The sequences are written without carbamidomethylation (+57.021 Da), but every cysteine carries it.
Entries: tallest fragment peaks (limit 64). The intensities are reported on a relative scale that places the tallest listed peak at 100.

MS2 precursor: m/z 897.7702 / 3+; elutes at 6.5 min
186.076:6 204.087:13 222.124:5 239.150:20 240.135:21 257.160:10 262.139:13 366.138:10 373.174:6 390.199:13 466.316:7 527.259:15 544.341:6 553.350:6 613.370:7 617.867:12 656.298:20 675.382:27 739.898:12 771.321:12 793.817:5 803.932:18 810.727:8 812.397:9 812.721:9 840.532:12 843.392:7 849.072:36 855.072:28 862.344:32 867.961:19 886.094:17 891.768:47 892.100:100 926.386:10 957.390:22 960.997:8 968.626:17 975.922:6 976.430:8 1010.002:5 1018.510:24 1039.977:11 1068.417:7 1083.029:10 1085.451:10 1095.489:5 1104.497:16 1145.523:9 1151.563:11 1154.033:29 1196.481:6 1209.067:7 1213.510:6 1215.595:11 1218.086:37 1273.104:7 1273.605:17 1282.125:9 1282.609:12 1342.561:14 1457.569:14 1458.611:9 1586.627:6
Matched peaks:
892.100,p-NH3(3+)
891.768,p-H2O(3+)
1218.086,y20(2+)
862.344,y14(2+)
1154.033,y19(2+)
855.072,y21(3+)
675.382,b11(2+)
1018.510,b17(2+)
957.390,y8
240.135,b2-NH3
656.298,y5
239.150,b2-H2O
867.961,b14(2+)
803.932,b13(2+)
968.626,b8
1273.605,y21-NH3(2+)
1104.497,y18(2+)
527.259,y4
1342.561,y11
1457.569,y12
262.139,y2
390.199,y3
617.867,b10(2+)
739.898,b12(2+)
771.321,y6
840.532,b7
1039.977,y17(2+)
1215.595,b20(2+)
1151.563,b19(2+)
257.160,b2
1083.029,b18(2+)
926.386,y15(2+)
1085.451,y9
1282.125,y21(2+)
1145.523,y19-NH3(2+)
960.997,b16(2+)
976.430,y16(2+)+i
613.370,b5
1068.417,y9-NH3
1209.067,y20-H2O(2+)
466.316,b4-H2O
1273.104,b21(2+)
544.341,b9-H2O(2+)
1213.510,y10
373.174,y3-NH3
1586.627,y13
1196.481,y10-NH3
975.922,y16(2+)
553.350,b9(2+)
1010.002,b17-NH3(2+)
1095.489,y18-H2O(2+)
793.817,y13(2+)
Candidate: KQKVEKVKHEDQ[Deamidated]QQGEDEHQDK
Confidence in the match: almost certain, 99%
Calculated mass: 2690.2896 Da | Matched intensity: 85% | Bond coverage: 20 of 21 | Protein match: Beta-casein (CSN2, P05814) | Observed mass: 2690.289 Da

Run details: Origin (species): Homo sapiens. Method used for fragmentation: HCD.